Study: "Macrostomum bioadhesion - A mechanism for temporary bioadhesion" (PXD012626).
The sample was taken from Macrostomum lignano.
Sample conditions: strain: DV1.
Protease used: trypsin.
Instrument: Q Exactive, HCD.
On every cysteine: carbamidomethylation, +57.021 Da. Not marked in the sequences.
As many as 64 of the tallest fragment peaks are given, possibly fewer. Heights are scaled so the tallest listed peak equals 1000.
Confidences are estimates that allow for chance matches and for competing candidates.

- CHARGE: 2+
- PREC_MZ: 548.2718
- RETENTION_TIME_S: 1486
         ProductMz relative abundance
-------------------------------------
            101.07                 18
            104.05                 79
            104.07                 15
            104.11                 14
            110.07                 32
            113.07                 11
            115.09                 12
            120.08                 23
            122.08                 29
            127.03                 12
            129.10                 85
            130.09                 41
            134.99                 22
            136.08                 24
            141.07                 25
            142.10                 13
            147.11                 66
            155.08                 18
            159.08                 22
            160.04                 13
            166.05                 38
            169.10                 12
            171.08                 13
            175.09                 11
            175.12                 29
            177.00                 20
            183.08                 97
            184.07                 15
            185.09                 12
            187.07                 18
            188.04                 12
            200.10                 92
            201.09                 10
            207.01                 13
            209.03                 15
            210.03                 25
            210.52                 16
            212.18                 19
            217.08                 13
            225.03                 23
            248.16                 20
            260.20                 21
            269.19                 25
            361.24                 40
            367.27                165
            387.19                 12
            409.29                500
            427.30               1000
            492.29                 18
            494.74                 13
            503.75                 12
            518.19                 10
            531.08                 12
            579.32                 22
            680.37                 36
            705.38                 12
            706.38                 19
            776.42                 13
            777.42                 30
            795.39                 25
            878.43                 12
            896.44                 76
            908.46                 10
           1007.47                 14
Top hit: AQTDTSMTLK (prob. 0.99)
Elemental formula: C44H78N12O18S
Error: +1.2 ppm
Intensity explained: 24%
Backbone bonds with an ion: 8 of 9
Measured neutral mass: 1094.529 Da
Peptide ends: one end was not made by the enzyme
Peak annotations:
101.07  Q immonium
104.05  M immonium
129.10  y1-H2O
130.09  y1-NH3
147.11  y1
183.08  b2-NH3
200.10  b2
260.20  y2
361.24  y3
492.29  y4
503.75  y9-H2O 2+
579.32  y5
680.37  y6
795.39  y7
878.43  y8-H2O
896.44  y8
1007.47  y9-NH3